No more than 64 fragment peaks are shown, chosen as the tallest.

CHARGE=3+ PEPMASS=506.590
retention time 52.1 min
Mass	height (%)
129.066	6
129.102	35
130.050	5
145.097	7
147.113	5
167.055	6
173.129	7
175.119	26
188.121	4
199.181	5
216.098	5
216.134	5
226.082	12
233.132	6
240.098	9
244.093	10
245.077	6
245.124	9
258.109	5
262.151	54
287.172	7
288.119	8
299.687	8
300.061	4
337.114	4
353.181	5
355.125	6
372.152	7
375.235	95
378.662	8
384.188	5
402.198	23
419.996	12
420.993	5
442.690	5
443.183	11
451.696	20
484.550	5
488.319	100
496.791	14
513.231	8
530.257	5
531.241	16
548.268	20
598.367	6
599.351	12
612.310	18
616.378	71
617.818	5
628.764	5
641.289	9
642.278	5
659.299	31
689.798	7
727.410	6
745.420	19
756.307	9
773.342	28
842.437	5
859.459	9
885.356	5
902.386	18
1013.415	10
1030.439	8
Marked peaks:
175.119: y1 +R
262.151: y2 +S
375.235: y3 +L
188.121: y3^2
488.319: y4 +L
616.378: y5 +Q
745.420: y6 +E
859.459: y7 +N
216.134: b2 +KS
287.172: b3 +A
402.198: b4 +D
531.241: b5 +E
659.299: b6 +Q
773.342: b7 +N
902.386: b8 +E
451.696: b8^2
1030.439: b9 +Q
245.124: y2-17
598.367: y5-18
599.351: y5-17
299.687: y5-18^2
727.410: y6-18
842.437: y7-17
384.188: b4-18
513.231: b5-18
641.289: b6-18
642.278: b6-17
378.662: b7-17^2
885.356: b8-17
442.690: b8-18^2
443.183: b8-17^2
1013.415: b9-17
216.098: internal NE-28
226.082: internal NE-18
240.098: internal EQ-18
244.093: internal NE
245.077: internal DE
258.109: internal EQ
372.152: internal EQN
Sequence: KSADEQNEQLLSR
Certainty: very high
Competing matches: none in contention
Theoretical neutral mass: 1516.7481 Da | Explained intensity: 77% | Bond coverage: 11 of 12 | Precursor neutral mass: 1516.748 Da | Residues the ladder does not order: K1-S2

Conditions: Species: Drosophila melanogaster. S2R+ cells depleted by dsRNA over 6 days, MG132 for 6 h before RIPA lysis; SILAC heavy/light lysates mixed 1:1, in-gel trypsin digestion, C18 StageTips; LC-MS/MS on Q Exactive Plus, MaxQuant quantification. Conditions of this sample: strain: S2R+; material: cells; genotype: control knockdown (lacZ dsRNA). Proteolysis was carried out with trypsin. Instrument: Q Exactive Plus; fragmentation: HCD.